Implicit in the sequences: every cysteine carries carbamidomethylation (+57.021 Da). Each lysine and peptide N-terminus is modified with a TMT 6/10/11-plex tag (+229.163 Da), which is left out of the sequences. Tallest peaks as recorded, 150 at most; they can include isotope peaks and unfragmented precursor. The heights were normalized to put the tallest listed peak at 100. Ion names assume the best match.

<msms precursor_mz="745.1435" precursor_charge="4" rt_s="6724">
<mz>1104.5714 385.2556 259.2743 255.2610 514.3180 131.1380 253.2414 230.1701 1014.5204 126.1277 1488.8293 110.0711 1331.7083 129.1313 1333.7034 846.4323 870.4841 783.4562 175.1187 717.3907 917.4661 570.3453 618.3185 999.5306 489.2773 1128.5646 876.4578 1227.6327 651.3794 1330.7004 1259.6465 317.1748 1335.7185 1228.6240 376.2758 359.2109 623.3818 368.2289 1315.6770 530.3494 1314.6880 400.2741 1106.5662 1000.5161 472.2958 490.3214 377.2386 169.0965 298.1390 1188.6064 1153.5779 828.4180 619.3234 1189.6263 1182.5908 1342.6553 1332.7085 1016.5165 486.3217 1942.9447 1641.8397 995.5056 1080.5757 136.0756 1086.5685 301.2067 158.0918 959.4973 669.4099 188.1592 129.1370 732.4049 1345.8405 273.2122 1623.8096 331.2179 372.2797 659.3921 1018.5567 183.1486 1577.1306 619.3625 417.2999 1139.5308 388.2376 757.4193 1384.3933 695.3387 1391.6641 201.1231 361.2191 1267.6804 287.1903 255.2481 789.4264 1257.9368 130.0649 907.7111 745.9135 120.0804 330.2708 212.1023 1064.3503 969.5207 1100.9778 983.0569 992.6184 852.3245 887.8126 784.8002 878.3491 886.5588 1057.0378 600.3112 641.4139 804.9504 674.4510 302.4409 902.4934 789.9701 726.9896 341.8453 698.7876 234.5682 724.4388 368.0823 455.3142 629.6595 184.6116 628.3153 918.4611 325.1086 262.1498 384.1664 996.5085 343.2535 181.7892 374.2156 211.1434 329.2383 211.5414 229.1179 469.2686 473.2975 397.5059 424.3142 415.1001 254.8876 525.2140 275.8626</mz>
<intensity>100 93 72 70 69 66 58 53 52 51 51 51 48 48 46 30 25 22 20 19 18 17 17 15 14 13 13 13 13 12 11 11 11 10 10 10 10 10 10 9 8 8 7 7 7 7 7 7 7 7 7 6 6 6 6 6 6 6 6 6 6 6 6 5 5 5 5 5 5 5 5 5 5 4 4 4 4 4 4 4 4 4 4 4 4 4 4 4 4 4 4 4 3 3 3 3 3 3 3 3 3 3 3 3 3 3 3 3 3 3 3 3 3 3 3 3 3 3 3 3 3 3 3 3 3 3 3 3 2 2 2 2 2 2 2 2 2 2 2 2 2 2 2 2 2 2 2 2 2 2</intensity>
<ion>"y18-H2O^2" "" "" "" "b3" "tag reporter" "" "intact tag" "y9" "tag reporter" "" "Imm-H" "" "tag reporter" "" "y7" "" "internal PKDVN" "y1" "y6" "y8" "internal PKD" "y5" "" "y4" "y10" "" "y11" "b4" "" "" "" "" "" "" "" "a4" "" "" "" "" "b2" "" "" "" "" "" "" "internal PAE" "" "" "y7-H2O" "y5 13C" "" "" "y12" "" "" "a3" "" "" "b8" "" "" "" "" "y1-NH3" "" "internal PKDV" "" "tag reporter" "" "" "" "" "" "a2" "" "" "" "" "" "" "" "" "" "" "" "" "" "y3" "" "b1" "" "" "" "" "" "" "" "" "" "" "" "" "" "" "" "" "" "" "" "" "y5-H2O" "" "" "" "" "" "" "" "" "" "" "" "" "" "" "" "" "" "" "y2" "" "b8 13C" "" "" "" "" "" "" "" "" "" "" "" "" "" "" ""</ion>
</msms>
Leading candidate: GINHTEGGWPKDVNPAEVEQVSR
Est. probability: 0.99
Alternative assignments: none in contention
Mass error: -0.3 ppm; Intensity explained: 45%; Bonds covered: 17 of 22; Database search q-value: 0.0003; Protein's organism: Mytilus galloprovincialis; Residues the ladder does not order: T5-G8, W9-K11

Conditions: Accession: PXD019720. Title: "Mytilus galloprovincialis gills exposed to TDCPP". Sampled organism(s): Mytilus galloprovincialis. Protease: trypsin. Source instrument: LTQ Orbitrap Elite.